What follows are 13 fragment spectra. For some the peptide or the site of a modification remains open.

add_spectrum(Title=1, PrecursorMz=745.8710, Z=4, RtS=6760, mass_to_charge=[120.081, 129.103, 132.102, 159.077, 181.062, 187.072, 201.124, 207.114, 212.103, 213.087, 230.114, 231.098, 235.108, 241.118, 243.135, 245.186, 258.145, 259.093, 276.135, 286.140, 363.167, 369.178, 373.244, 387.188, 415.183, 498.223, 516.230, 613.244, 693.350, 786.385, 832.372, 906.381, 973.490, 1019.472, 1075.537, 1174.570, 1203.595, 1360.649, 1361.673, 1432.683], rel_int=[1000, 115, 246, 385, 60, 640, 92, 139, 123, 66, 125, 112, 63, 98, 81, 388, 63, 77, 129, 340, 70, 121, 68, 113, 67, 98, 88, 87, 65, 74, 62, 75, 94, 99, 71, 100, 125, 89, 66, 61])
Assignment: DAVTETNTKVDSVQTQLN(deam)GLEESFQLL, probability 80%; or another sequence or form, probability 20%
Matched peaks:
120.08  immonium F
187.07  b_2
245.19  y_2
159.08  a_2
286.14  b_3
132.10  y_1
207.11  int(SF-28)
276.14  int(FQ)
230.11  int(QT)
212.10  int(QT-18)
369.18  b_4-18
387.19  b_4
231.10  int(TE)
1174.57  b_11
498.22  b_5-18
201.12  int(VT)
1360.65  b_13
516.23  b_5
243.14  int(LE)
259.09  int(EE)
786.39  b_15-18(2+)
363.17  int(SFQ)
373.24  y_3
415.18  int(N(deam)GLE)
213.09  int(TE-18)
235.11  int(SF)
258.15  a_3
832.37  b_8

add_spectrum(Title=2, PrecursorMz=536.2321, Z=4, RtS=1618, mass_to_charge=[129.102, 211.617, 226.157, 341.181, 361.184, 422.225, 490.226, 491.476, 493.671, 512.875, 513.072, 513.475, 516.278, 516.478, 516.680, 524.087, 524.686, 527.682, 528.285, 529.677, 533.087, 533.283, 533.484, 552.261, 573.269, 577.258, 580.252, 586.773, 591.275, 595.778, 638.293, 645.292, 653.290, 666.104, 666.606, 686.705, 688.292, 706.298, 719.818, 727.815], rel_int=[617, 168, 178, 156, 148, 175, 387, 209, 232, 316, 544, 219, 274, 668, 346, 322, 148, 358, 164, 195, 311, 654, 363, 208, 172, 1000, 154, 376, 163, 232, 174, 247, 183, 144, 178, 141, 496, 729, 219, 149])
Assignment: DPKM(ox)SETERQSMESERAD, probability 45%; or DPKMSETERQSM(ox)ESERAD, probability 45%
Same sequence; the site is what is uncertain.
Matched peaks (top candidate):
577.26  y_5
706.30  y_6
688.29  y_6-18
490.23  y_4
719.82  y_12(2+)
653.29  b_11(2+)
341.18  b_3
361.18  y_3

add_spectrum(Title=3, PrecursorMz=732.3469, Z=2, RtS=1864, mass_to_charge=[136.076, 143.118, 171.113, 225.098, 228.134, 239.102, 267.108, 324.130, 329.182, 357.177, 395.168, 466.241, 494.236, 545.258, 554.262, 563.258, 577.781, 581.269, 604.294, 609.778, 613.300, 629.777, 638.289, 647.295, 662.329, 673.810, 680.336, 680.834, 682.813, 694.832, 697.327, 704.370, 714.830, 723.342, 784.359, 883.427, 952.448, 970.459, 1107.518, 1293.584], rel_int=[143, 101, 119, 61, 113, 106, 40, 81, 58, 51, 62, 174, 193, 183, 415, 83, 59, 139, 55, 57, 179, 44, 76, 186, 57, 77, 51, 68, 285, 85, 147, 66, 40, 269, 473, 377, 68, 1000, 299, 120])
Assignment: VAGEHSVSGRSSAYG, probability 99%
Mods: none
Explained intensity: 97%
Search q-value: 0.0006
Order not shown by the fragments: G9-S12
Matched peaks:
970.46  y_10
784.36  y_8
554.26  y_11(2+)
883.43  y_9
1107.52  y_11
682.81  y_14(2+)
723.34  parent-18(2+)
494.24  b_5
647.30  y_13(2+)
545.26  y_11-18(2+)
613.30  b_13(2+)
466.24  a_5
697.33  y_7
136.08  immonium Y
581.27  b_6
1293.58  y_13
171.11  b_2
228.13  b_3
239.10  y_2
143.12  a_2
694.83  b_14(2+)
563.26  b_6-18
324.13  int(GEH)
673.81  y_14-18(2+)
638.29  y_13-18(2+)
952.45  y_10-18
395.17  int(AGEH)
225.10  int(HS)
577.78  b_12(2+)
329.18  a_4
609.78  y_12-18(2+)
662.33  b_7-18
604.29  b_13-18(2+)
357.18  b_4
680.34  b_7
267.11  int(EH)

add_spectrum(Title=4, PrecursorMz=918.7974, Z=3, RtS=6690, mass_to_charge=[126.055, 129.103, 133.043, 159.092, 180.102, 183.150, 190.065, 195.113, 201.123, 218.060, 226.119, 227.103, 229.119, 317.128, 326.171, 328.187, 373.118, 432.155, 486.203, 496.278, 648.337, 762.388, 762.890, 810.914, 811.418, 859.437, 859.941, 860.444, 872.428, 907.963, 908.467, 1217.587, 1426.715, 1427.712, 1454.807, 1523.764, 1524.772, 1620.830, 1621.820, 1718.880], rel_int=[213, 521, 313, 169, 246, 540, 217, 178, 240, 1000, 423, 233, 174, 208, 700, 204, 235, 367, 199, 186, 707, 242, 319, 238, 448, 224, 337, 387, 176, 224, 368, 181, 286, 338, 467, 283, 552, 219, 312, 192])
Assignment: DPC(cam)LVC(cam)NNPEVPFC(cam)YIKLSSIKV isolated at M+2, probability 55%; or another sequence or form, probability 45%
Matched peaks:
1454.81  y_12
133.04  immonium C(cam)
373.12  b_3
486.20  b_4

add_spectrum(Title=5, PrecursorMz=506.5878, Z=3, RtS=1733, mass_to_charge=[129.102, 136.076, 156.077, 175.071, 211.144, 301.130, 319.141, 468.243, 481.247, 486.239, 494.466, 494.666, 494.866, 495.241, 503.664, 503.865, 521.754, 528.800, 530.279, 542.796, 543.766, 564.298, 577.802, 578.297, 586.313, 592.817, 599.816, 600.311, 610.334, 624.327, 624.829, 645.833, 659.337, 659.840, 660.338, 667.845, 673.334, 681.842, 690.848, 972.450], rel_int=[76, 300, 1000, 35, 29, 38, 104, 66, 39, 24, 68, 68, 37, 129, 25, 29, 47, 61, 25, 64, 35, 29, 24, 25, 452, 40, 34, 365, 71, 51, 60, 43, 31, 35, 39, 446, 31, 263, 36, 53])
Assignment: DSNSRRATTPLYH, probability 90%
Mods: none
Explained intensity: 57%
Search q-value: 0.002
Order not shown by the fragments: S2-T9
Matched peaks:
156.08  y_1
600.31  b_11(2+)
136.08  immonium Y
681.84  b_12(2+)
495.24  b_9(2+)
319.14  y_2
468.24  y_12(3+)
972.45  b_9-17
592.82  y_10-17(2+)
301.13  y_2-18
543.77  b_10(2+)
175.07  a_2
673.33  b_12-17(2+)
211.14  int(PL)
486.24  b_9-18(2+)

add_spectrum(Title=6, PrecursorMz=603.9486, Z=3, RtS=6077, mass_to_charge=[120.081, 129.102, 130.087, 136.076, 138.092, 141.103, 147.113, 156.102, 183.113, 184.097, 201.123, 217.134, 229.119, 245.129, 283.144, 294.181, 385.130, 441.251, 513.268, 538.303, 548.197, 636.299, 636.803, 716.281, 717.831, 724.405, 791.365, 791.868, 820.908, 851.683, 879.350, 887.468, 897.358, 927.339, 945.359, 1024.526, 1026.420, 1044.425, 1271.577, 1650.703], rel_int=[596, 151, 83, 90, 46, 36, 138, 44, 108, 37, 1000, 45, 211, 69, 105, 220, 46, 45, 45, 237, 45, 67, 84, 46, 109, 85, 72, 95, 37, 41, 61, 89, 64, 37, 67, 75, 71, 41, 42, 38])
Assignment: DLFYSC(cam)HYSVPFFK, probability 99%
Mods: carbamidomethylation on C6
Explained intensity: 79%
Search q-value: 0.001
Order not shown by the fragments: D1-L2, S5-C6, S9-V10
Matched peaks:
201.12  a_2
120.08  immonium F
538.30  y_4
294.18  y_2
229.12  b_2
129.10  y_1-18
147.11  y_1
717.83  y_11(2+)
791.87  y_12(2+) M+1
136.08  immonium Y
887.47  y_7
724.41  y_6
636.80  y_10(2+) M+1
130.09  y_1-17
1024.53  y_8
791.37  y_12(2+)
245.13  int(PF)
636.30  y_10(2+)
385.13  int(SC(cam)H)
217.13  int(PF-28)
441.25  y_3
548.20  int(YSC(cam)H)

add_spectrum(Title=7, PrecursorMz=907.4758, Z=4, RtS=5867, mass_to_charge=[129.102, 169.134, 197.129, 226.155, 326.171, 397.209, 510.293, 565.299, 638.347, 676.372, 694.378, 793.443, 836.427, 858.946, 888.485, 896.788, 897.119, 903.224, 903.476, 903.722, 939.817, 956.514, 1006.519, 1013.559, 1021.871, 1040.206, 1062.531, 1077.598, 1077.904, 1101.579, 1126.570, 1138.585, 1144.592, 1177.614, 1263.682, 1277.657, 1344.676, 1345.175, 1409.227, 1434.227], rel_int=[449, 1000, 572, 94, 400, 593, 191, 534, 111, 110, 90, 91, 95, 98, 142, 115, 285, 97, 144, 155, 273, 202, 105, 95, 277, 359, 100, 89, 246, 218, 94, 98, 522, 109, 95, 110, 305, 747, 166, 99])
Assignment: PVEALTTVKPYC(cam)NEIHAQAQLWLKRDPKASY, probability 90%
Mods: carbamidomethylation on C12
Explained intensity: 61%
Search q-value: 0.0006
Order not shown by the fragments: P1-V2, T6-K9, P10-I15, H16-L21, L23-K24, R25-D26, P27-Y31
Matched peaks:
169.13  a_2
1345.18  y_22(2+) M+1
397.21  b_4
197.13  b_2
565.30  y_5
326.17  b_3
1344.68  y_22(2+)
897.12  y_22(3+) M+1
956.51  y_16(2+)
510.29  b_5
903.72  parent-17(4+) M+2
903.48  parent-17(4+) M+1
896.79  y_22(3+)
903.22  parent-17(4+)
836.43  y_7
1263.68  y_10
226.16  int(KP)
793.44  b_8-18
694.38  b_7-18
1077.60  y_9

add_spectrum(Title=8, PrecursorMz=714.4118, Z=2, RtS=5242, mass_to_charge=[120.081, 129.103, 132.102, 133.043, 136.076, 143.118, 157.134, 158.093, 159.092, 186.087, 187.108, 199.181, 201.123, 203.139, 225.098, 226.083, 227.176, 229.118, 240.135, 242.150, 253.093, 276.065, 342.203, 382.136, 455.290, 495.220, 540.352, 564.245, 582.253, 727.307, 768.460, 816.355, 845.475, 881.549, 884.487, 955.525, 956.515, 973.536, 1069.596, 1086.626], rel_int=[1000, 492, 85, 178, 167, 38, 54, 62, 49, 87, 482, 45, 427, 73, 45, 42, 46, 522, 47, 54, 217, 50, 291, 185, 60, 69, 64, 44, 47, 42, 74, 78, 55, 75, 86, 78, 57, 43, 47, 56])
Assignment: DLILQKGITQN(deam)AL, probability 85%; or DLILQKGITQ(deam)NAL, probability 10%
Same sequence; the site is what is uncertain.
Mods: deamidation on N11
Explained intensity: 34%
Order not shown by the fragments: D1-L2, K6-G7, T9-N11
Matched peaks (top candidate):
229.12  b_2
201.12  a_2
342.20  b_3
132.10  y_1
955.53  y_9-18
881.55  b_8
768.46  b_7
203.14  y_2
455.29  b_4
956.52  y_9-17
1086.63  y_10
845.48  y_8
1069.60  y_10-17
973.54  y_9

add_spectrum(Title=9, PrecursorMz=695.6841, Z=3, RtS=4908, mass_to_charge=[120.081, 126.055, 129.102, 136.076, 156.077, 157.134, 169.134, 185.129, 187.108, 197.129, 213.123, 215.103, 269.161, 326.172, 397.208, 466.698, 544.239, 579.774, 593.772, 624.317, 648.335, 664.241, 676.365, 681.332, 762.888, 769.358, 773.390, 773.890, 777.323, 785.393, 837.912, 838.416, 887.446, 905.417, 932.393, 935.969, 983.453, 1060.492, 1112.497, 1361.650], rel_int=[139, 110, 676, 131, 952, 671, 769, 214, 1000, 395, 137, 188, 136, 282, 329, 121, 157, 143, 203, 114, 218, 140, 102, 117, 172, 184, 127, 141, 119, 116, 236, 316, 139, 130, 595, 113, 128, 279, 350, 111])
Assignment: DVPVEALTTVKPYC(cam)NEIH, probability 99%
Mods: carbamidomethylation on C14
Explained intensity: 53%
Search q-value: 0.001
Order not shown by the fragments: D1-V2, A6-L7, T8-V10, P12-E16
Matched peaks:
187.11  a_2
156.08  y_1
932.39  y_7
397.21  int(PVEA)
838.42  y_14(2+) M+1
326.17  int(PVE)
1060.49  y_8
837.91  y_14(2+)
215.10  b_2
773.89  y_13(2+) M+1
664.24  int(PYC(cam)NE)
887.45  y_15(2+)
269.16  y_2
136.08  immonium Y
773.39  y_13(2+)
466.70  y_7(2+)
777.32  int(PYC(cam)NEI)
681.33  y_11(2+)
624.32  y_16(3+)
935.97  y_16(2+)
1361.65  y_11

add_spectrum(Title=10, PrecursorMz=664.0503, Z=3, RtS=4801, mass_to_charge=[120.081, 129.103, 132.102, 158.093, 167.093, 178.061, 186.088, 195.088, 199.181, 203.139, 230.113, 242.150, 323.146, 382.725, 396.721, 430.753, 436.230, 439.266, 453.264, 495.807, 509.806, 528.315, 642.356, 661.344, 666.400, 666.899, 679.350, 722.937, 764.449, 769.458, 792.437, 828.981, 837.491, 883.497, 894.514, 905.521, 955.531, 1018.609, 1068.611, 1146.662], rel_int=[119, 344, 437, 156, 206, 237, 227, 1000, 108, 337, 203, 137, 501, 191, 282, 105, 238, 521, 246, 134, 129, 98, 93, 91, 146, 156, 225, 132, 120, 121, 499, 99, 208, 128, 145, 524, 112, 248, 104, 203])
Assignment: GHQLKDLILQKGITQNAL, probability 99%
Mods: none
Explained intensity: 76%
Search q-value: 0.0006
Order not shown by the fragments: G1-H2, K5-D6, K11-G12, T14-Q15
Matched peaks:
195.09  b_2
905.52  b_8
323.15  b_3
792.44  b_7
132.10  y_1
203.14  y_2
396.72  b_7(2+)
1018.61  b_9
453.26  b_8(2+)
436.23  b_4
186.09  int(NA)
679.35  b_6
837.49  b_15(2+)
167.09  a_2
1146.66  b_10
230.11  int(TQ)
158.09  int(NA-28)
666.90  b_12(2+) M+1
666.40  b_12(2+)
894.51  b_16(2+)
242.15  int(QL)
722.94  b_13(2+)
509.81  b_9(2+)
769.46  y_14-17(2+)
764.45  b_14-18(2+)
1068.61  y_10-17
828.98  b_15-17(2+)
661.34  b_6-18

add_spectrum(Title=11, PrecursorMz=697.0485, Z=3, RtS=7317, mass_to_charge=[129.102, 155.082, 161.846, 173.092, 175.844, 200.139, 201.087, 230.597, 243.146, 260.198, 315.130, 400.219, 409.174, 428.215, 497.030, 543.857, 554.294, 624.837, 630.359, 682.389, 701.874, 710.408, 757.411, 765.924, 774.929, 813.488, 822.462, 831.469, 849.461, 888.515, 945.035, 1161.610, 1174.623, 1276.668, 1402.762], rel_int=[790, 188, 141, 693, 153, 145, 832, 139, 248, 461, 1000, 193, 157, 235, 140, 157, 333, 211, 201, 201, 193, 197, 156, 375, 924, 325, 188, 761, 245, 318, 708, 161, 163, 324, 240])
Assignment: AENLLEALREHPDVNKKI, probability 90%
Mods: none
Explained intensity: 69%
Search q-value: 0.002
Order not shown by the fragments: A1-E2, A7-H11, P12-K16, K17-I18
Matched peaks:
315.13  b_3
774.93  y_13(2+)
201.09  b_2
831.47  y_14(2+)
945.04  y_16(2+)
173.09  a_2
260.20  y_2
765.92  y_13-18(2+)
554.29  int(PDVNK)
813.49  y_7
1276.67  b_11
243.15  int(NK)
428.22  b_4
630.36  y_16(3+)
682.39  int(PDVNKK)
710.41  y_12(2+)
400.22  a_4
822.46  y_14-18(2+)

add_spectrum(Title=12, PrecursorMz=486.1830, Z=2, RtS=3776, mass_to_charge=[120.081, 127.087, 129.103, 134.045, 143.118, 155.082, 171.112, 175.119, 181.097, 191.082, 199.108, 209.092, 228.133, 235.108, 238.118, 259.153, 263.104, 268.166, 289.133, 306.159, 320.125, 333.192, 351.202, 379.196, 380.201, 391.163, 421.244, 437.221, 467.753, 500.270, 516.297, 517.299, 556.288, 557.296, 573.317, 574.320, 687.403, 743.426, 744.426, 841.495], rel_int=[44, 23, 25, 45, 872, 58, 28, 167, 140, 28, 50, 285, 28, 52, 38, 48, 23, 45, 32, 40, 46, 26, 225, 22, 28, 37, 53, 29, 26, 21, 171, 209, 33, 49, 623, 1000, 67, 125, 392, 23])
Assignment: DFGAMGC(cam)VD, probability 45%; or another sequence or form, probability 55%
Matched peaks:
235.11  a_2
320.13  b_3
134.05  y_1
120.08  immonium F
391.16  b_4
263.10  b_2

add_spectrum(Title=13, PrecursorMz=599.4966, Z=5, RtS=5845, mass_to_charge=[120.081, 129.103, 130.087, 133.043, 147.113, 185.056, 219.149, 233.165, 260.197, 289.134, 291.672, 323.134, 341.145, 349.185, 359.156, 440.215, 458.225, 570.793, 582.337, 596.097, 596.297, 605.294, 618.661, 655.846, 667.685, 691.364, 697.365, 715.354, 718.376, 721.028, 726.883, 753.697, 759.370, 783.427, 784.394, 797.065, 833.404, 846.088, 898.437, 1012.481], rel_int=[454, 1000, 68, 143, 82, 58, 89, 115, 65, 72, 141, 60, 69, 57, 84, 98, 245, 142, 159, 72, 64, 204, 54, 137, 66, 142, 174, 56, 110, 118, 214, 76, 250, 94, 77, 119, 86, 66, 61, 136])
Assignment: DDKVFLDC(cam)FC(cam)KIAAGIKNNSN(deam)GHQLK, probability 99%
Mods: carbamidomethylation on C8, carbamidomethylation on C10 and deamidation on N21
Explained intensity: 92%
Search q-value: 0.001
Order not shown by the fragments: D1-K3, C10-K11, G15-I16, G22-Q24
Matched peaks:
129.10  y_1-18
120.08  immonium F
759.37  y_20(3+)
458.23  b_4
726.88  y_14(2+)
605.29  b_5
697.37  y_6
582.34  y_5
133.04  immonium C(cam)
570.79  y_10(2+)
691.36  y_13(2+)
291.67  y_5(2+)
655.85  y_12(2+)
1012.48  y_9
797.07  y_21(3+)
721.03  y_19(3+)
718.38  b_6
440.22  b_4-18
783.43  y_15(2+)
833.40  b_7
359.16  b_3
147.11  y_1
784.39  y_7
596.10  parent-17(5+)
289.13  int(C(cam)K)
341.15  b_3-18
130.09  y_1-17
667.69  y_18(3+)
846.09  y_22(3+)
260.20  y_2
596.30  parent-17(5+) M+1
898.44  y_8
349.19  y_6(2+)
618.66  y_17(3+)

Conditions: Protease: Asp-N. Acquired on Orbitrap Exploris 480 with HCD.